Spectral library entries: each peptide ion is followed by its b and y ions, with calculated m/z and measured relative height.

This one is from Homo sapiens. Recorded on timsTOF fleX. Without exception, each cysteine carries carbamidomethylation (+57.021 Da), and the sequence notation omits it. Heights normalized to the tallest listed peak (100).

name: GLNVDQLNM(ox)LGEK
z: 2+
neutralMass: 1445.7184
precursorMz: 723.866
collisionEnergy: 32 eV
mz_values: [285.156, 384.224, 446.261, 499.251, 593.296, 627.310, 707.339, 740.394, 820.423, 948.482, 1001.472, 1063.509, 1114.556, 1162.577, 1276.620]
intensity_values: [16, 40, 34, 72, 36, 40, 36, 46, 46, 36, 29, 100, 17, 39, 16]
annotation: ["b3", "b4", "y4", "b5", "y5", "b6", "y6", "b7", "y7", "y8", "b9", "y9", "b10", "y10", "y11"]

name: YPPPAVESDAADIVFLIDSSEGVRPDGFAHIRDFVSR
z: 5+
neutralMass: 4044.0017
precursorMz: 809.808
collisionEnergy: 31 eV
mz_values: [358.176, 508.288, 623.315, 625.334, 652.847, 754.377, 956.436, 979.503, 1027.473, 1098.510, 1213.537, 1326.621, 1425.690]
intensity_values: [83, 56, 33, 22, 43, 48, 74, 20, 24, 53, 100, 9, 9]
annotation: ["b3", "y4", "y5", "b6", "y11(2+)", "b7", "b9", "y17(2+)", "b10", "b11", "b12", "b13", "b14"]

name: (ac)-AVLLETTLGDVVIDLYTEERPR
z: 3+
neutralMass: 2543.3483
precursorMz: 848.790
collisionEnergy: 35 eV
mz_values: [326.207, 439.292, 568.334, 831.428, 887.970, 938.494, 989.018, 1053.539, 1110.081, 1166.623]
intensity_values: [43, 72, 62, 70, 54, 80, 80, 24, 100, 64]
annotation: ["b3", "b4", "b5", "y14(2+)", "y15(2+)", "y16(2+)", "y17(2+)", "y18(2+)", "y19(2+)", "y20(2+)"]

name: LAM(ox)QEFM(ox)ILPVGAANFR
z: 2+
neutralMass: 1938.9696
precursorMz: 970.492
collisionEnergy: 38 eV
mz_values: [507.267, 578.305, 589.265, 635.326, 736.333, 831.447, 883.369, 944.531, 996.453, 1057.615, 1109.537, 1204.651, 1351.719, 1433.717]
intensity_values: [33, 55, 74, 80, 62, 67, 70, 100, 9, 12, 9, 41, 53, 22]
annotation: ["y4", "y5", "b5", "y6", "b6", "y8", "b7", "y9", "b8", "y10", "b9", "y11", "y12", "b13"]

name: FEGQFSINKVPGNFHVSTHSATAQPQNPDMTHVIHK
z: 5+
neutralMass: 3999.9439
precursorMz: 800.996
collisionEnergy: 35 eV
mz_values: [490.753, 539.279, 575.798, 633.383, 696.299, 708.856, 709.857, 734.431, 808.404, 865.471, 894.447, 937.963, 1077.551, 1150.589, 1191.594, 1293.130, 1319.652, 1462.707, 1615.801]
intensity_values: [82, 61, 47, 68, 23, 98, 66, 59, 70, 41, 91, 100, 28, 39, 56, 55, 51, 25, 22]
annotation: ["y8(2+)", "y9(2+)", "b10(2+)", "y5", "b6", "y12(2+)", "b13(2+)", "y6", "y14(2+)", "y7", "y16(2+)", "y17(2+)", "y9", "b10", "y10", "b24(2+)", "y11", "b27(2+)", "y14"]

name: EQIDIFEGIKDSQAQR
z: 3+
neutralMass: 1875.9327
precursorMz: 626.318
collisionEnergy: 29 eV
mz_values: [501.770, 502.273, 566.291, 589.305, 639.826, 696.367, 704.332, 753.881, 810.423, 832.427, 945.511, 1002.533]
intensity_values: [47, 38, 38, 25, 61, 44, 30, 76, 100, 24, 18, 33]
annotation: ["y9(2+)", "y4", "y10(2+)", "y5", "y11(2+)", "y12(2+)", "y6", "y13(2+)", "y14(2+)", "y7", "y8", "y9"]

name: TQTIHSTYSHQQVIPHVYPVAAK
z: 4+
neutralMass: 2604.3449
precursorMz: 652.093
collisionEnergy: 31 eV
mz_values: [331.161, 485.308, 642.802, 648.372, 706.831, 747.440, 756.365, 884.499, 929.963, 981.552, 1019.479, 1194.608]
intensity_values: [56, 30, 100, 9, 38, 29, 50, 38, 46, 8, 26, 54]
annotation: ["b3", "y5", "b11(2+)", "y6", "b12(2+)", "y7", "b13(2+)", "y8", "b16(2+)", "y9", "b9", "b21(2+)"]

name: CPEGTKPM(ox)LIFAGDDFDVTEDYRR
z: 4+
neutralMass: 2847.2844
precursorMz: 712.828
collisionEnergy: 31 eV
mz_values: [387.133, 572.280, 658.299, 681.333, 709.844, 715.813, 738.353, 744.323, 779.842, 824.871, 839.401, 853.376, 909.918, 917.386, 1088.504]
intensity_values: [36, 44, 43, 80, 76, 41, 15, 100, 27, 50, 9, 46, 51, 28, 51]
annotation: ["b3", "b10(2+)", "y10(2+)", "b12(2+)", "b13(2+)", "y11(2+)", "y5", "y12(2+)", "y13(2+)", "b15(2+)", "y6", "y14(2+)", "y15(2+)", "b8", "y18(2+)"]

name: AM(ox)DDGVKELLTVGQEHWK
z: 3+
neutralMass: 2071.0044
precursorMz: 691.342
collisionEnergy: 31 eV
mz_values: [492.749, 549.291, 605.224, 670.354, 784.374, 812.446, 862.361, 927.473, 975.445, 984.490, 1189.577, 1288.645]
intensity_values: [91, 32, 22, 100, 52, 61, 43, 33, 10, 76, 39, 11]
annotation: ["y8(2+)", "y9(2+)", "b6", "y11(2+)", "y6", "y14(2+)", "b8", "y16(2+)", "b9", "y8", "b11", "b12"]

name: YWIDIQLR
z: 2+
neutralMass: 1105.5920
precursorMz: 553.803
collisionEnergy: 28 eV
mz_values: [350.150, 416.262, 463.234, 529.346, 578.261, 644.373, 757.457, 943.536]
intensity_values: [57, 44, 37, 29, 43, 48, 100, 27]
annotation: ["b2", "y3", "b3", "y4", "b4", "y5", "y6", "y7"]

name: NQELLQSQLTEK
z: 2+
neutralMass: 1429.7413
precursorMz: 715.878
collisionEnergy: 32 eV
mz_values: [372.151, 377.203, 485.235, 490.287, 598.320, 618.346, 705.378, 726.378, 813.410, 833.436, 946.520, 1054.553, 1059.604, 1188.647]
intensity_values: [94, 100, 72, 84, 39, 28, 70, 54, 47, 22, 57, 54, 98, 25]
annotation: ["b3", "y3", "b4", "y4", "b5", "y5", "y6", "b6", "b7", "y7", "y8", "b9", "y9", "y10"]